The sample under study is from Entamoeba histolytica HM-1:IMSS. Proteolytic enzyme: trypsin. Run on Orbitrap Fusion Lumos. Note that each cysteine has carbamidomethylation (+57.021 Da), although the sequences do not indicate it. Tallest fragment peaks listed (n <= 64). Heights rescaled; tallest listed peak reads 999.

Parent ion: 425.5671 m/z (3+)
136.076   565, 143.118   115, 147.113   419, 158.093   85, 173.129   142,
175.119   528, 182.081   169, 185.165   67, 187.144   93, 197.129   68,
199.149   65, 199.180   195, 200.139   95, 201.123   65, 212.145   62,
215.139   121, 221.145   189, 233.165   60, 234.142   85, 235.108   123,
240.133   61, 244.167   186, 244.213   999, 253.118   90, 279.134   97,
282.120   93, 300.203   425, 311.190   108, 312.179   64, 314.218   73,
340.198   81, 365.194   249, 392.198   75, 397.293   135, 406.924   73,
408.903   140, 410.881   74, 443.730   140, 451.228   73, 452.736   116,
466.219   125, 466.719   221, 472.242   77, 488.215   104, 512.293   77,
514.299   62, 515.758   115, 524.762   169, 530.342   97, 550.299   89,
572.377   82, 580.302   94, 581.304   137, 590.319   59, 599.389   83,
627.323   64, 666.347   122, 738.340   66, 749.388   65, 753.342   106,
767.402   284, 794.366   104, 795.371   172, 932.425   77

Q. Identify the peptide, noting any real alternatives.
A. ILSGHTNYLTR
How sure: 0.99

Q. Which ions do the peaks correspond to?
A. 136.076 -> Imm-Y; 175.119 -> y1; 767.402 -> y6; 199.180 -> a2; 524.762 -> y9 2+; 581.304 -> y10 2+; 452.736 -> y7 2+; 515.758 -> y9-H2O 2+; 282.120 -> internal-SGH; 158.093 -> y1-NH3; 472.242 -> y8-H2O 2+; 749.388 -> y6-H2O